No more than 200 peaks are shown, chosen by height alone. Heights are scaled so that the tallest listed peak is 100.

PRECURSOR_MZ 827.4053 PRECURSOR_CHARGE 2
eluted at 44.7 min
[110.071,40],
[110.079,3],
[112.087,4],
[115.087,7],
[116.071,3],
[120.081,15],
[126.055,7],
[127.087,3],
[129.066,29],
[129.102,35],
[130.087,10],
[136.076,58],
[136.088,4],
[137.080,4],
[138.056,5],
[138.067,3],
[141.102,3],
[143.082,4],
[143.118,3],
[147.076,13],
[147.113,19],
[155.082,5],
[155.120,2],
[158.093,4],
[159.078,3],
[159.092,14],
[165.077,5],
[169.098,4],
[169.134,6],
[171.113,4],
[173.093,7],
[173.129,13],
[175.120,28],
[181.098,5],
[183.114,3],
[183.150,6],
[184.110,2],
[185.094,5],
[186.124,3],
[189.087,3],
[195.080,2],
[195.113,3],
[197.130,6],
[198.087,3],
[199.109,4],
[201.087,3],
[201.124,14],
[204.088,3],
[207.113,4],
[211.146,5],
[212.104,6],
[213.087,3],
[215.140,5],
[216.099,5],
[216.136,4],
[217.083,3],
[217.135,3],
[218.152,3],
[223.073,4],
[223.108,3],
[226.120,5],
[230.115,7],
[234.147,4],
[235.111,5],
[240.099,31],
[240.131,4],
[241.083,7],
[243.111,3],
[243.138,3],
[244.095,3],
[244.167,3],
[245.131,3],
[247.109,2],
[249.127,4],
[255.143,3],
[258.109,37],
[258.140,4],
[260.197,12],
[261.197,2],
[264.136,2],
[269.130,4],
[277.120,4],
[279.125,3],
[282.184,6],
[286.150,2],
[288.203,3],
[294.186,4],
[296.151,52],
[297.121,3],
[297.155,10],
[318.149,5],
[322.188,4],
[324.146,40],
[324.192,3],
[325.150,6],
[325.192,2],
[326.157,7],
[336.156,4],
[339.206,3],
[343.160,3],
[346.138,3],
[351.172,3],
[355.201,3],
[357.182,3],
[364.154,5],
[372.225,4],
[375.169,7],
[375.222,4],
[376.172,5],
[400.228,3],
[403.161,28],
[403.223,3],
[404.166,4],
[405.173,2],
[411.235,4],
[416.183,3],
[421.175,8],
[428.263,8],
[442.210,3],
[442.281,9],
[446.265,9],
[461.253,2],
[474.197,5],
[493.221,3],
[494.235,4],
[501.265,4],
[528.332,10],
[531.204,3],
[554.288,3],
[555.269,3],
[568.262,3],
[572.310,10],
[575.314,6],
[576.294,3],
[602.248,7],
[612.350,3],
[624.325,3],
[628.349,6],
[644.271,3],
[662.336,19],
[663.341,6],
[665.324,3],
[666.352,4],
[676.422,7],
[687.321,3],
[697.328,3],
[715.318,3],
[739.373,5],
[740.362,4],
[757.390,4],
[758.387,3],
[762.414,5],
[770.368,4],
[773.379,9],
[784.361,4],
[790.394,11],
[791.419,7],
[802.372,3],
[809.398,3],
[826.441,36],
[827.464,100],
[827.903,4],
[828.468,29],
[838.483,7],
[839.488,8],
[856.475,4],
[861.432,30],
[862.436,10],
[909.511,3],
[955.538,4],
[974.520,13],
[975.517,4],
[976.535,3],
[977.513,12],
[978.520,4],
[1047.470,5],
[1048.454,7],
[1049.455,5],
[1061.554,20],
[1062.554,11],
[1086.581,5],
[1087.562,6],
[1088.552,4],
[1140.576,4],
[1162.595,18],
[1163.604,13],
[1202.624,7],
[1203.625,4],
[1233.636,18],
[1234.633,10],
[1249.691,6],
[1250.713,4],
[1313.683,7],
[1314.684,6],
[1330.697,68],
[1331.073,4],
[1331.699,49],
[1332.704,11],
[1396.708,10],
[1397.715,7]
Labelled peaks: 147.113 -> y1 +K, 260.197 -> y2 +L, 375.222 -> y3 +D, 446.265 -> y4 +A, 662.336 -> y6 +SE, 790.394 -> y7 +Q, 861.432 -> y8 +A, 974.520 -> y9 +L, 1061.554 -> y10 +S, 1162.595 -> y11 +T, 1233.636 -> y12 +A, 1396.708 -> y13 +Y, 258.109 -> b2 +EQ, 421.175 -> b3 +Y, 129.102 -> y1-18, 130.087 -> y1-17, 240.099 -> b2-18, 241.083 -> b2-17, 403.161 -> b3-18, 474.197 -> b4-18, 230.115 -> a2, 336.156 -> int YAT, 136.076 -> imm Y, 137.080 -> imm Y iso1, 404.166 -> b3-18 iso1, 663.341 -> y6 iso1, 862.436 -> y8 iso1, 975.517 -> y9 iso1, 1062.554 -> y10 iso1, 1163.604 -> y11 iso1, 1234.633 -> y12 iso1, 1397.715 -> y13 iso1
Possible sequences:
- EQYATSLAQSEADLK, 99%
Modifications: none; Mass error: +4.1 ppm; Matched intensity: 29%; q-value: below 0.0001; Neutral mass: 1652.796 Da

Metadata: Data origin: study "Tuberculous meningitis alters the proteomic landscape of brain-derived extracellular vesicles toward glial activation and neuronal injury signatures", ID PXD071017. Sample organism: Oryctolagus cuniculus. The sample: material: brain-derived extracellular vesicles. The proteins underwent trypsin digestion. The data come from Orbitrap Exploris 240.